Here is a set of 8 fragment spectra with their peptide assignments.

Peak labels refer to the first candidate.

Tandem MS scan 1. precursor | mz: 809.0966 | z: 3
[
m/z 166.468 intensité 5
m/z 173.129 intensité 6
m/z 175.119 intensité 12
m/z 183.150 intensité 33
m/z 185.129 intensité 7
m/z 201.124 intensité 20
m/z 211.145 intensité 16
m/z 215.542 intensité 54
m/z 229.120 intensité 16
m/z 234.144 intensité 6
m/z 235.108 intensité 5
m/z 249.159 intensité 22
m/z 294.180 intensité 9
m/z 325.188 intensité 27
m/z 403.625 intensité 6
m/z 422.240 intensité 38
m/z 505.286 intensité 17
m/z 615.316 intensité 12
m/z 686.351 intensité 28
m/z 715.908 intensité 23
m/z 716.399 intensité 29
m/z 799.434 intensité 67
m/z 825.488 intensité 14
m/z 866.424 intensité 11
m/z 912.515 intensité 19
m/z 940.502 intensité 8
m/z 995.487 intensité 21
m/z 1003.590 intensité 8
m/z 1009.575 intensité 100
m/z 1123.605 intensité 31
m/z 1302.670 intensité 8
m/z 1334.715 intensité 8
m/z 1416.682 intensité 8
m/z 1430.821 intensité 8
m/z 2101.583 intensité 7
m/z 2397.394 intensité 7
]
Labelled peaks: [(1009.575, "y9"), (799.434, "y7"), (422.240, "internal PPLN"), (183.150, "internal PL-CO"), (1123.605, "y10"), (686.351, "y6"), (325.188, "internal PLN"), (715.908, "y13(2+)"), (249.159, "a2"), (995.487, "b8"), (912.515, "y8"), (505.286, "y9(2+)"), (211.145, "internal PL"), (615.316, "y5"), (866.424, "b7"), (1302.670, "b11"), (1430.821, "y13"), (185.129, "internal LA"), (234.144, "y2"), (235.108, "internal SF")]
Shortlist:
#1 LYSFLQNEPPLNPLLASFFSK, 90%
Intensity explained: 70%

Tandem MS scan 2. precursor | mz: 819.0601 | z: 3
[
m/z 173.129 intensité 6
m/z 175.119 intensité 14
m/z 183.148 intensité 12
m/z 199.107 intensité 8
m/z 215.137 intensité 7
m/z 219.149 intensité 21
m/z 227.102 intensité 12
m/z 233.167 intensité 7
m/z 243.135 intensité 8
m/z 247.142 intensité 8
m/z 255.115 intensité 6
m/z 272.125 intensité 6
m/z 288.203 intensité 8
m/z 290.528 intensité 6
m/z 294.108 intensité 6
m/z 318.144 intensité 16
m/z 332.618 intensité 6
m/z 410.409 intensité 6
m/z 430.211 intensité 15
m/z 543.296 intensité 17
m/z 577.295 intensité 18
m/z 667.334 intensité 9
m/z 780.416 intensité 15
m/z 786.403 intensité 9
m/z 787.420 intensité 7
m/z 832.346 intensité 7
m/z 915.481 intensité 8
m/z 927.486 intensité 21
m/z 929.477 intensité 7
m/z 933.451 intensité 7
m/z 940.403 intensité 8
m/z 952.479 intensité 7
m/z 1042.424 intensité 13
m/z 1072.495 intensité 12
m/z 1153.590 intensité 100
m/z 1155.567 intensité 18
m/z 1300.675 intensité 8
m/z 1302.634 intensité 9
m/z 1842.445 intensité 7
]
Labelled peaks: [(1153.590, "y9"), (927.486, "y7"), (577.295, "y9(2+)"), (780.416, "y6"), (175.119, "y1"), (1042.424, "b11"), (227.102, "internal PE"), (667.334, "y5"), (199.107, "internal PE-CO"), (1300.675, "y10"), (243.135, "internal LE"), (288.203, "y2"), (215.137, "internal LE-CO"), (272.125, "internal EAA")]
Shortlist:
#1 EDDPGEAASLGLFPEFLESYLR, 90%
Intensity explained: 51%

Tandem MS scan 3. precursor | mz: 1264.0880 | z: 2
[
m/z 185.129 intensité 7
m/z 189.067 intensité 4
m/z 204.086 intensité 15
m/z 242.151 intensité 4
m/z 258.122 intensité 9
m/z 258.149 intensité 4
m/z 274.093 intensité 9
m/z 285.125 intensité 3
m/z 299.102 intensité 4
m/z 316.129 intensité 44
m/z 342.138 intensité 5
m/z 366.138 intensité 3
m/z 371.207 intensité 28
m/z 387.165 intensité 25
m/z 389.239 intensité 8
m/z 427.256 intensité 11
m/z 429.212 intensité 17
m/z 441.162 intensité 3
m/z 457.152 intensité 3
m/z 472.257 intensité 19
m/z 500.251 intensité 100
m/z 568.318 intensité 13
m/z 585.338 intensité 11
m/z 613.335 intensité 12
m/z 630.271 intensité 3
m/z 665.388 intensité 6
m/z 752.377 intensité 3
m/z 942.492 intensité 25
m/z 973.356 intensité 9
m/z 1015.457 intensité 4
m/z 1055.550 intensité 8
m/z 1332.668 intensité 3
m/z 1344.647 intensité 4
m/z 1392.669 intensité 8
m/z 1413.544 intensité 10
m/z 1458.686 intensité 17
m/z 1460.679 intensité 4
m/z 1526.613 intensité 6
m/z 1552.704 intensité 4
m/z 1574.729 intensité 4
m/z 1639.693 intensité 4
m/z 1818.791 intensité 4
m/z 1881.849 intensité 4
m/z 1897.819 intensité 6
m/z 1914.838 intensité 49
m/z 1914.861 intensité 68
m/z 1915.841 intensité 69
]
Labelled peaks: [(500.251, "b4"), (1915.841, "y16 isotope"), (1914.838, "y16"), (371.207, "b3"), (942.492, "y7"), (387.165, "internal AWE"), (472.257, "a4"), (429.212, "internal WEI"), (1458.686, "y12"), (613.335, "b5"), (585.338, "a5"), (389.239, "y3"), (185.129, "b2"), (1897.819, "y16-NH3"), (665.388, "y5"), (1344.647, "y10"), (258.149, "y2-H2O")]
Shortlist:
#1 LAWEIPEDDGGC(+57.02)EIYNYIIEK, 90%
Intensity explained: 59%

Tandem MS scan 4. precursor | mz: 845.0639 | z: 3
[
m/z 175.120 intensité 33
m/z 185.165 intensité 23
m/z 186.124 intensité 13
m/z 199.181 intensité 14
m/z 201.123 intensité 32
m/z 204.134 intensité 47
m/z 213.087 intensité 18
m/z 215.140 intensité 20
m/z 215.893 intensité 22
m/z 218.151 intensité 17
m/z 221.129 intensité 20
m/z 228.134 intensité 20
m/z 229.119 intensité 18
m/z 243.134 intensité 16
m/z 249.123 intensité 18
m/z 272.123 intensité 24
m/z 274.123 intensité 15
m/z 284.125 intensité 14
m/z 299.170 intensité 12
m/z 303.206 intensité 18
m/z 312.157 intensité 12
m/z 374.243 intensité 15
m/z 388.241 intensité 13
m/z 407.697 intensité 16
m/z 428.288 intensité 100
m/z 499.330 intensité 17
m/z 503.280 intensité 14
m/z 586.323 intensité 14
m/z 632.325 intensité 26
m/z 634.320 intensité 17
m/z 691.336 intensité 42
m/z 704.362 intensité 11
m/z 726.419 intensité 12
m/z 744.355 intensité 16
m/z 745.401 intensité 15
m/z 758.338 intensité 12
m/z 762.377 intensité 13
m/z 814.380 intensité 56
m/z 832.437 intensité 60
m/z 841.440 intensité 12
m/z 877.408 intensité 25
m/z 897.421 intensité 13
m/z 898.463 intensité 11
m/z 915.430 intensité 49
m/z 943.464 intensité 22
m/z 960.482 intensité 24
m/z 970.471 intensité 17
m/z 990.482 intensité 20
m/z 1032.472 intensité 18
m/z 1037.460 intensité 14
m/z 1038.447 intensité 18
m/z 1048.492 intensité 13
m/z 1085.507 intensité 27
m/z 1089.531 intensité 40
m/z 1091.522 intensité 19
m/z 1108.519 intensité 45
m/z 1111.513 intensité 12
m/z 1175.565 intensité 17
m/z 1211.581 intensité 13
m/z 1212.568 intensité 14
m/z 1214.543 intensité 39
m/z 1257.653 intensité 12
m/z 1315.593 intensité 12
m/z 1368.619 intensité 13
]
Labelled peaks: [(832.437, "y8"), (204.134, "y2"), (1089.531, "y10"), (1214.543, "b10"), (1085.507, "b9"), (632.325, "y6"), (960.482, "y9"), (943.464, "y9-NH3"), (215.140, "a2"), (228.134, "internal AVG"), (303.206, "y3"), (249.123, "b4-NH3(2+)"), (970.471, "b8"), (243.134, "b2"), (745.401, "y7"), (374.243, "y4"), (503.280, "y5"), (186.124, "y2-H2O"), (726.419, "b6"), (1315.593, "b11"), (841.440, "b7")]
Shortlist:
#1 EIRDVLDEDETEEQSLEEAVGK, 99%
Intensity explained: 34%

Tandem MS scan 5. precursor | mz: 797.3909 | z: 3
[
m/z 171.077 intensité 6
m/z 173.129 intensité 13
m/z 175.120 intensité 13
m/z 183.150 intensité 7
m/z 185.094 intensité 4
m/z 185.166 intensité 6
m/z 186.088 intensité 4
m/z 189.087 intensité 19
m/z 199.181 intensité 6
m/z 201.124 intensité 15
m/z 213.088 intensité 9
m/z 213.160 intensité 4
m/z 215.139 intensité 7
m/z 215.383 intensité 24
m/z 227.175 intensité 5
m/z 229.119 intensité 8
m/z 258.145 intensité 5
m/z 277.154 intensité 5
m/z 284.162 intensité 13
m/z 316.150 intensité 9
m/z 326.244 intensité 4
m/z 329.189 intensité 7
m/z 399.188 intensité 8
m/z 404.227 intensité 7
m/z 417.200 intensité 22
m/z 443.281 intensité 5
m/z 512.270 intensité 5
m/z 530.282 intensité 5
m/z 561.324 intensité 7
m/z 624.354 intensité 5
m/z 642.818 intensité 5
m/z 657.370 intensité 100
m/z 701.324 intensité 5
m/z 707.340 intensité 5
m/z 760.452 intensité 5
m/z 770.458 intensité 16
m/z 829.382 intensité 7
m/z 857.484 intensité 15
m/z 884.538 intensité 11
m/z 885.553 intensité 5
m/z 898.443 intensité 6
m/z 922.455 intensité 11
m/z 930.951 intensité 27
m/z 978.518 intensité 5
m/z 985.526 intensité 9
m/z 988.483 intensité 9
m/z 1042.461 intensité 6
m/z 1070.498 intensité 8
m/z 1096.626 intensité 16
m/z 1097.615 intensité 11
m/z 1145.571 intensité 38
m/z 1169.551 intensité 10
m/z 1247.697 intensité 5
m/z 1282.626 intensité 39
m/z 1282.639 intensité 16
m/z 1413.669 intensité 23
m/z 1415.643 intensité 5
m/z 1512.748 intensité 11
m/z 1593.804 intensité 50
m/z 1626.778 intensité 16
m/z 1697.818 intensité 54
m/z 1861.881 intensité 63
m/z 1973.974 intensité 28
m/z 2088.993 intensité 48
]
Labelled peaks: [(657.370, "y6"), (1697.818, "y15"), (2088.993, "y18"), (1282.626, "y11"), (1145.571, "y10"), (1973.974, "y17"), (930.951, "y16(2+)"), (1413.669, "y12"), (417.200, "b4"), (189.087, "b2"), (1626.778, "y14"), (770.458, "y7"), (201.124, "internal SL"), (857.484, "y8"), (175.120, "y1"), (173.129, "internal SL-CO"), (284.162, "b3-H2O"), (1512.748, "y13"), (985.526, "y9"), (316.150, "internal SLD"), (229.119, "internal LD"), (399.188, "b4-H2O"), (404.227, "y3"), (329.189, "y6(2+)"), (171.077, "b2-H2O"), (707.340, "y12(2+)"), (512.270, "b5-H2O"), (530.282, "b5"), (277.154, "internal LY"), (186.088, "internal AN")]
Shortlist:
#1 TSLDLYANVMHC(+57.02)QSLPGVQTR, 99%
Intensity explained: 62%

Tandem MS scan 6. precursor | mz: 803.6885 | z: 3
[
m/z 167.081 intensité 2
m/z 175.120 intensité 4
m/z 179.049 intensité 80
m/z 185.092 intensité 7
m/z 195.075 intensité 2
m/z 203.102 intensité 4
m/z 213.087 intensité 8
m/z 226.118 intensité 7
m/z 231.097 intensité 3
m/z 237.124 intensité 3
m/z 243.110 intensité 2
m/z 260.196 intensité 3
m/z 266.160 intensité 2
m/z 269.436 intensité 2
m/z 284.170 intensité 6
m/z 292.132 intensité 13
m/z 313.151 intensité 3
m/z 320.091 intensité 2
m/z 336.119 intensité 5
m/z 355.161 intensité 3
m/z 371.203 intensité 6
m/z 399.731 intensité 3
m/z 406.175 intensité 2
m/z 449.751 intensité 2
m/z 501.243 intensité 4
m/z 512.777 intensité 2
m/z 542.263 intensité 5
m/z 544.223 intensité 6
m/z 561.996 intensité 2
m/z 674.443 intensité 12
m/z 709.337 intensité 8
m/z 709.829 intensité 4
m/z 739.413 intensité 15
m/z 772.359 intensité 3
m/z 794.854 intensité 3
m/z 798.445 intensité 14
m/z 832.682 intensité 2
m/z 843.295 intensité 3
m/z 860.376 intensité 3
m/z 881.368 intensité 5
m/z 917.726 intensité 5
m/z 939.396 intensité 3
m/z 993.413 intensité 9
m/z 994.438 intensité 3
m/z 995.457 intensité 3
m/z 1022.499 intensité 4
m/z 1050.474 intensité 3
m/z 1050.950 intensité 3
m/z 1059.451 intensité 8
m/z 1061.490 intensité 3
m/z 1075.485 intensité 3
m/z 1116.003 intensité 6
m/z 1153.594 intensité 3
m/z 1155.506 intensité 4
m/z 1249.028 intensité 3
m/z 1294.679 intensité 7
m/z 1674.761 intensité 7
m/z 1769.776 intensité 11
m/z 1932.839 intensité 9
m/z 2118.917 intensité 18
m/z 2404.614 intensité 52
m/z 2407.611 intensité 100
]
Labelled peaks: [(179.049, "y1"), (798.445, "b8"), (292.132, "y2"), (1769.776, "b16"), (1932.839, "b17"), (1116.003, "b21(2+)"), (355.161, "internal PQE"), (1050.950, "b20-NH3(2+)"), (399.731, "b8(2+)"), (406.175, "y4")]
Shortlist:
#1 KKPSASAQPQEEEDDEYAGGLC(+57.02), 90%
Intensity explained: 27%

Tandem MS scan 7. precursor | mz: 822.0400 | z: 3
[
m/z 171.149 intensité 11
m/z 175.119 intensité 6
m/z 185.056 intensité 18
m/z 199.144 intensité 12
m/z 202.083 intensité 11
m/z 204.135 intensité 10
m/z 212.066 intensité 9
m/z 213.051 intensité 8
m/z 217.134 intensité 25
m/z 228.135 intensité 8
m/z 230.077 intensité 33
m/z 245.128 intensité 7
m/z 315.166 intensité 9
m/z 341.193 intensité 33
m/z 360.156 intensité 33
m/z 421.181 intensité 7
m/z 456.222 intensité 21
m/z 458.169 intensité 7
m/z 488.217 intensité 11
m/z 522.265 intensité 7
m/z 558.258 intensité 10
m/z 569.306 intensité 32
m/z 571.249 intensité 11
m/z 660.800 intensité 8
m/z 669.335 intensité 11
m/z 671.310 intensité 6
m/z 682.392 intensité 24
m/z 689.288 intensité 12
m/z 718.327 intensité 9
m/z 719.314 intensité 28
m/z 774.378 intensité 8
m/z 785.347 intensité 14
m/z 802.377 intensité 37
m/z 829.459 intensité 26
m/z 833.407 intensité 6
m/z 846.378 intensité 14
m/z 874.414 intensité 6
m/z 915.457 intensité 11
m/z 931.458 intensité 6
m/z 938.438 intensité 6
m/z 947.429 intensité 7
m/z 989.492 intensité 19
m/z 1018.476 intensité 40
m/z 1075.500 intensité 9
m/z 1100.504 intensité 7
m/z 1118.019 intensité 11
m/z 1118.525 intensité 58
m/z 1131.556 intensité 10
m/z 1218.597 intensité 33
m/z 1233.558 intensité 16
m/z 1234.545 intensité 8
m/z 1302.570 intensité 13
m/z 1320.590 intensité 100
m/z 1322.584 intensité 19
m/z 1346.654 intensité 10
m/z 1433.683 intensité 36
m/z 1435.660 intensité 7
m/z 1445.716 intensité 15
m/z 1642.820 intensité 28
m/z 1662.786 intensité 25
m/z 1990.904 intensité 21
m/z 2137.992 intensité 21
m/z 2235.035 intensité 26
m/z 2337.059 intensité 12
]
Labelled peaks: [(1320.590, "y11"), (1118.525, "y9"), (1433.683, "y12"), (230.077, "b2"), (341.193, "y3"), (360.156, "internal PFD"), (569.306, "y5"), (829.459, "y7"), (2235.035, "y19"), (217.134, "internal PF-CO"), (682.392, "y6"), (1990.904, "y17"), (456.222, "y4"), (2137.992, "y18"), (989.492, "y8"), (1233.558, "y10"), (1302.570, "y11-H2O"), (689.288, "internal PFDQSN"), (202.083, "a2"), (1118.019, "y19(2+)"), (488.217, "internal PFDQ"), (204.135, "y2"), (212.066, "b2-H2O"), (315.166, "internal SNL"), (660.800, "y11(2+)"), (228.135, "internal NL"), (213.051, "b2-NH3"), (245.128, "internal PF"), (1100.504, "y9-H2O"), (938.438, "y16(2+)"), (874.414, "y15(2+)")]
Shortlist:
#1 DNPFDQSNLLSDEC(+57.02)FILDHGK, 99%
Intensity explained: 59%

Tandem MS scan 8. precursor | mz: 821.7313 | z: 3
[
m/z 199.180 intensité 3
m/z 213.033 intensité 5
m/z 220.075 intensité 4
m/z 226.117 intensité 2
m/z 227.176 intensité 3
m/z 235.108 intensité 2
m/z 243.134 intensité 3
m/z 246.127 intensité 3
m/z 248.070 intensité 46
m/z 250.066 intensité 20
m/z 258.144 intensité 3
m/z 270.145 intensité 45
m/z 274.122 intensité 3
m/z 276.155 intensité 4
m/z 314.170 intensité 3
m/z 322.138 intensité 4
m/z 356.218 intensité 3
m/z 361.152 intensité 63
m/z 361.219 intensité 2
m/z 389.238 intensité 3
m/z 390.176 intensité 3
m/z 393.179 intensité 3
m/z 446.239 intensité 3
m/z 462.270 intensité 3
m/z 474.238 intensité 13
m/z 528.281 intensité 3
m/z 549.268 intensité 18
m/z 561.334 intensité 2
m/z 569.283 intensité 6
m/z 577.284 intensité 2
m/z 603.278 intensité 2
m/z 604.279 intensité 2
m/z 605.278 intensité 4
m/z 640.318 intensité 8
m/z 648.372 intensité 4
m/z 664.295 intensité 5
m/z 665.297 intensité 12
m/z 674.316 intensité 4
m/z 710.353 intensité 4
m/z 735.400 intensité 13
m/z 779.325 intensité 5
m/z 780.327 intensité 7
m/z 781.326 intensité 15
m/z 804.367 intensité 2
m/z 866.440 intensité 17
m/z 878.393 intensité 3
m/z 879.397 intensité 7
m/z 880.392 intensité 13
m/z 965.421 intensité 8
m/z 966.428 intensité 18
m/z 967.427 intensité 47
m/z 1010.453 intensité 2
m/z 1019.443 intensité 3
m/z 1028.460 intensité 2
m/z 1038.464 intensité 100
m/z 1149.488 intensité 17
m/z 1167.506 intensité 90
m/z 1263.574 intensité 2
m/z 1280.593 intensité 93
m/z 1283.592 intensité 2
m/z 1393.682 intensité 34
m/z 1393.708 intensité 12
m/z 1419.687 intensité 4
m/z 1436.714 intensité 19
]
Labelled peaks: [(866.440, "y8"), (735.400, "y7"), (648.372, "y6"), (322.138, "b3"), (462.270, "y4"), (1010.453, "b10-H2O"), (361.219, "y3"), (1028.460, "b10"), (561.334, "y5")]
Shortlist:
#1 GYTSQSAYAVPAGSTRMSSVTSVR, 90%
Intensity explained: 6%

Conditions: The material is from Danio rerio. Peptides were produced with trypsin as the protease. Instrument = Q Exactive HF. The peak lists were processed by MaxQuant, which moves fragments of known charge to their 1+ m/z.